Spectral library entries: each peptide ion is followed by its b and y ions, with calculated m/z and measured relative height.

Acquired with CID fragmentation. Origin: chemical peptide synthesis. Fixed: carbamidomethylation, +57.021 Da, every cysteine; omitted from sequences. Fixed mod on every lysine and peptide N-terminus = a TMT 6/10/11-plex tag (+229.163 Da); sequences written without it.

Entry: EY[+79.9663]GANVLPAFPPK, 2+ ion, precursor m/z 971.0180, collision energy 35
359.213: 3% <b1+>
376.276: 36% <y1+>
473.328: 14% <y2+>
570.381: 87% <y3+>
602.242: 2% <b2+>
659.264: 2% <b3+>
717.450: 20% <y4+>
730.301: 5% <b4+>
788.487: 3% <y5+>
844.344: 9% <b5+>
885.540: 91% <y6+>
943.412: 43% <b6+>
998.624: 16% <y7+>
1056.496: 100% <b7+>
1097.692: 3% <y8+>
1153.549: 3% <b8+>
1211.735: 3% <y9+>
1224.586: 15% <b9+>
1282.772: 1% <y10+>
1339.794: 2% <y11+>
1371.655: 71% <b10+>
1468.708: 2% <b11+>
1565.760: 2% <b12+>
1582.823: 1% <y12+>

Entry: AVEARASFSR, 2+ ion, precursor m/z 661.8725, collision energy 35
262.151: 3% <y2+>
301.207: 23% <b1+>
378.732: 6% <b5++>
397.717: 14% <y7++>
400.276: 23% <b2+>
409.219: 4% <y3+>
414.250: 2% <b6++>
457.766: 5% <b7++>
462.238: 2% <y8++>
496.251: 8% <y4+>
511.773: 8% <y9++>
529.318: 100% <b3+>
531.301: 16% <b8++>
567.289: 25% <y5+>
574.817: 53% <b9++>
600.355: 10% <b4+>
723.390: 2% <y6+>
756.457: 13% <b5+>
794.427: 48% <y7+>
827.494: 4% <b6+>
914.526: 4% <b7+>
923.469: 7% <y8+>
1022.538: 5% <y9+>
1061.594: 4% <b8+>
1148.626: 28% <b9+>

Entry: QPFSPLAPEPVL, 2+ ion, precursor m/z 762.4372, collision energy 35
328.223: 16% <y3+>
358.229: 2% <b1+>
554.318: 74% <y5+>
602.350: 3% <b3+>
625.356: 16% <y6+>
689.382: 10% <b4+>
835.492: 9% <y8+>
899.519: 18% <b6+>
922.524: 3% <y9+>
970.556: 100% <b7+>
1166.646: 2% <y11+>
1196.651: 23% <b9+>

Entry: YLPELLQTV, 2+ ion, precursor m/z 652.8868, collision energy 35
219.134: 26% <y2+>
347.193: 35% <y3+>
460.277: 13% <y4+>
506.318: 29% <b2+>
573.361: 19% <y5+>
603.370: 19% <b3+>
732.413: 29% <b4+>
799.456: 19% <y7+>
845.497: 74% <b5+>
958.581: 100% <b6+>
1086.640: 74% <b7+>

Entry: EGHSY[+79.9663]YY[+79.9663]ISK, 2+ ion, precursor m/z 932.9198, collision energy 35
359.213: 53% <b1+>
376.276: 100% <y1+>
416.234: 31% <b2+>
442.181: 1% <b5++>
463.308: 56% <y2+>
553.293: 32% <b3+>
576.392: 22% <y3+>
613.261: 7% <y6++>
640.325: 16% <b4+>
645.228: 3% <b7++>
701.770: 21% <b8++>
725.306: 34% <y8++>
745.286: 23% <b9++>
753.817: 10% <y9++>
819.422: 32% <y4+>
883.355: 36% <b5+>
982.485: 30% <y5+>
1046.418: 17% <b6+>
1225.515: 11% <y6+>
1289.448: 18% <b7+>
1312.547: 20% <y7+>
1402.532: 20% <b8+>
1449.605: 20% <y8+>
1489.564: 26% <b9+>
1506.627: 30% <y9+>

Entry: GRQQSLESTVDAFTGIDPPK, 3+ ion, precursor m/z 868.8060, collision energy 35
376.276: 17% <y1+>
473.328: 4% <y2+>
514.788: 2% <b7++>
552.319: 2% <y8++>
570.381: 45% <y3+>
571.351: 14% <b3+>
608.828: 2% <b9++>
658.362: 3% <b10++>
685.408: 3% <y4+>
715.875: 30% <b11++>
751.394: 10% <b12++>
788.925: 1% <y13++>
798.492: 1% <y5+>
824.928: 13% <b13++>
853.446: 2% <y14++>
855.514: 3% <y6+>
875.452: 1% <b14++>
903.963: 11% <b15++>
956.561: 2% <y7+>
960.505: 17% <b16++>
1018.018: 100% <b17++>
1028.569: 2% <b7+>
1066.545: 2% <b18++>
1115.601: 1% <b8+>
1174.667: 2% <y9+>

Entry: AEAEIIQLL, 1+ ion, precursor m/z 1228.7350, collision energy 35
430.250: 7% <b2+>
501.287: 7% <b3+>
630.330: 45% <b4+>
743.414: 61% <b5+>
856.498: 64% <b6+>
984.556: 100% <b7+>
1097.640: 93% <b8+>